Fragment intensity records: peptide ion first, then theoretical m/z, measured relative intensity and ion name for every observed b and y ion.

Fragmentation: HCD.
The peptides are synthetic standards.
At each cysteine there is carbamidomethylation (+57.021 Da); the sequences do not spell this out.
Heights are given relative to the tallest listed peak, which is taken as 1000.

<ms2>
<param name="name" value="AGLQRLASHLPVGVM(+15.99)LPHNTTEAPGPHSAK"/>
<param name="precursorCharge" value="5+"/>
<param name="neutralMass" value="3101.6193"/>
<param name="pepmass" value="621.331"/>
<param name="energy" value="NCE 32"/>
<peak_mz>1443.698 1346.645 1209.586 1095.543 1047.606 994.495 979.991 934.522 930.457 893.448 852.412 830.472 804.094 797.463 780.414 778.894 773.930 764.405 737.400 722.352 710.431 703.718 700.412 693.368 686.014 673.826 670.035 653.663 650.878 639.394 622.367 596.315 572.833 548.275 539.294 526.310 524.307 516.289 481.904 467.764 467.277 442.241 399.235 382.706 347.188 305.182 298.661 270.150 242.150 218.150 147.113 129.066</peak_mz>
<int>26 15 26 37 212 27 73 227 214 61 56 28 45 198 140 42 55 84 35 109 60 59 72 597 379 64 18 27 108 15 61 238 33 18 164 19 643 46 12 1000 18 43 15 96 702 93 23 80 48 24 93 16</int>
<ann>"y14" "y13" "y12" "y11" "b10" "y10" "y19++" "b9" "y18++" "y9" "y16++" "b16++" "b23+++" "b8" "b22+++" "y15++" "b15++" "y8" "b21+++" "y14++" "b7" "b20+++" "b14++" "y7" "y20+++" "y13++" "b19+++" "y19+++" "b13++" "b6" "b12++" "y6" "b11++" "y11++" "y5" "b5" "b10++" "b15+++" "y14+++" "b9++" "b14+++" "y4" "b8++" "y8++" "y7++" "y3" "y6++" "y5++" "b3" "y2" "y1" "b2"</ann>
</ms2>

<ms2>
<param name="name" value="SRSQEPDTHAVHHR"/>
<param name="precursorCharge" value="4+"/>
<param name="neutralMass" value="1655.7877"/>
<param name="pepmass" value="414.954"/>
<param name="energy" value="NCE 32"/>
<peak_mz>857.449 756.401 619.342 588.274 548.305 535.268 519.734 486.742 459.231 449.237 429.228 378.704 357.181 331.172 312.178 286.488 244.140 225.122 175.119 156.593</peak_mz>
<int>80 138 719 345 423 628 58 279 1000 528 465 485 167 207 359 156 275 147 712 84</int>
<ann>"y7" "y6" "y5" "b5" "y4" "y9++" "b9++" "y8++" "b4" "y3" "y7++" "y6++" "y9+++" "b3" "y2" "y7+++" "b2" "y3++" "y1" "y2++"</ann>
</ms2>

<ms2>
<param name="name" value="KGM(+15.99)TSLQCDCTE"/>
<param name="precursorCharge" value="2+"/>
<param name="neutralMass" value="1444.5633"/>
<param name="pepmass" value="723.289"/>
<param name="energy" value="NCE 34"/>
<peak_mz>1298.517 1197.470 1037.439 1012.371 925.339 922.412 812.255 762.381 684.196 634.323 524.166 521.239 519.223 461.710 434.207 409.139 381.694 333.159 317.665 249.108 186.124 148.060</peak_mz>
<int>15 116 353 5 7 125 26 622 93 452 28 159 66 98 131 227 188 135 31 1000 29 430</int>
<ann>"b11" "b10" "b9" "y8" "y7" "b8" "y6" "b7" "y5" "b6" "y4" "b5" "b9++" "b8++" "b4" "y3" "b7++" "b3" "b6++" "y2" "b2" "y1"</ann>
</ms2>

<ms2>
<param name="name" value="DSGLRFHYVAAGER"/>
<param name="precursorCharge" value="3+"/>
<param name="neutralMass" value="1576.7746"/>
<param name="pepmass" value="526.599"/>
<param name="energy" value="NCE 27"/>
<peak_mz>1075.532 976.464 902.448 813.400 765.389 731.881 702.339 688.365 676.341 659.854 637.817 609.307 602.326 573.788 538.270 529.273 503.257 488.735 451.728 432.220 407.204 383.198 373.172 361.183 338.674 304.162 301.666 265.140 260.088 252.132 216.614 203.066 175.119</peak_mz>
<int>4 34 3 280 161 23 21 176 44 24 12 40 516 176 405 32 1000 894 33 256 686 44 5 105 2 7 18 1 13 5 2 46 81</int>
<ann>"b9" "b8" "y8" "b7" "y7" "y13++" "b13++" "y12++" "b6" "y11++" "b12++" "b11++" "y6" "b10++" "b9++" "b5" "y5" "b8++" "y8++" "y4" "b7++" "y7++" "b4" "y3" "b6++" "y2" "y6++" "b5++" "b3" "y5++" "y4++" "b2" "y1"</ann>
</ms2>